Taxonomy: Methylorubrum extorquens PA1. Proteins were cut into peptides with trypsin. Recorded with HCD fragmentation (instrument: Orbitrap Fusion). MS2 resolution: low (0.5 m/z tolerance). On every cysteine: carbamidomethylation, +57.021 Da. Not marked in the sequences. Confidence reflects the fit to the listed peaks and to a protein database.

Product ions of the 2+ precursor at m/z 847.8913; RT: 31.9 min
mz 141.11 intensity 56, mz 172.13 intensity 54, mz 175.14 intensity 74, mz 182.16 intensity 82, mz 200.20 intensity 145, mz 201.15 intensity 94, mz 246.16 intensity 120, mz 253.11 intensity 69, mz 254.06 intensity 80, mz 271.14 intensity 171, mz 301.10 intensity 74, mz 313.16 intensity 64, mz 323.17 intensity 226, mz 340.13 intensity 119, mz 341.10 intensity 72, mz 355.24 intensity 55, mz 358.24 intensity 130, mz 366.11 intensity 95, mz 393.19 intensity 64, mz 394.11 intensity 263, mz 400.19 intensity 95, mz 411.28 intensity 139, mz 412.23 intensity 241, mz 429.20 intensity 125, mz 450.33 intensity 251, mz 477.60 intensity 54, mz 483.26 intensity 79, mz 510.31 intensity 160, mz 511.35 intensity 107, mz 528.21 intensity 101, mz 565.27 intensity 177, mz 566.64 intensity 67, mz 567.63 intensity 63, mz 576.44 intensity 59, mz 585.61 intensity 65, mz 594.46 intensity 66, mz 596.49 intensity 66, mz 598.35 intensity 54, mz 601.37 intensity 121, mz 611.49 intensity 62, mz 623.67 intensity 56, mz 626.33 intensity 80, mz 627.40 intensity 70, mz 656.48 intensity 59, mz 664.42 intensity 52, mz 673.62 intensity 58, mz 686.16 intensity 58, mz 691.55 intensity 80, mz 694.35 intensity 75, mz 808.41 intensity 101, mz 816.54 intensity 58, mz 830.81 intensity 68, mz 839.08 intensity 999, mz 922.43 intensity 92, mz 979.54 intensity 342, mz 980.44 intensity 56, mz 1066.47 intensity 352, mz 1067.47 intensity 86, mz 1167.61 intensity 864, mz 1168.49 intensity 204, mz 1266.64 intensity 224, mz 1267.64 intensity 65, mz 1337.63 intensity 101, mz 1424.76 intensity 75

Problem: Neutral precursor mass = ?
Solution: The value is 1693.768 Da, the product of (m/z − 1.00728) and 2.

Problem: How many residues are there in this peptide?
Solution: 17 residues.

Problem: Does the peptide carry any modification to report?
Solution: No, none.

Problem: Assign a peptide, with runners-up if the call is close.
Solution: QAASAVTSGNNEDGFAR - 99%

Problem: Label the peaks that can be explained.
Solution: 839.08 precursor-18^2 | 1167.61 y11 | 1066.47 y10 | 979.54 y9 | 450.33 y4 | 412.23 b5-17 | 1266.64 y12 | 1168.49 y11 M+1 | 565.27 y5 | 271.14 b3 | 510.31 b6-18 | 200.20 b2 | 411.28 b5-18 | 358.24 b4 | 429.20 b5 | 601.37 a7 | 246.16 y2 | 340.13 b4-18 | 808.41 y7 | 1337.63 y13 | 528.21 b6 | 922.43 y8 | 1067.47 y10 M+1 | 182.16 b2-18 | 254.06 b3-17 | 1424.76 y14 | 694.35 y6 | 175.14 y1 | 253.11 b3-18 | 1267.64 y12 M+1 | 393.19 y3 | 611.49 b7-18 | 980.44 y9 M+1 | 172.13 a2

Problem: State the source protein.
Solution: Cof-type HAD-IIB family hydrolase (KEC54_19025, A0AAX3WCF3), residues 241 to 257; number of other genes with the same peptide: 1.

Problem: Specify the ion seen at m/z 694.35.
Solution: m/z 694.35: y6, the last 6 residues (EDGFAR), charge 1+.

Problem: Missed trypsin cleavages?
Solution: Missed cleavages: none.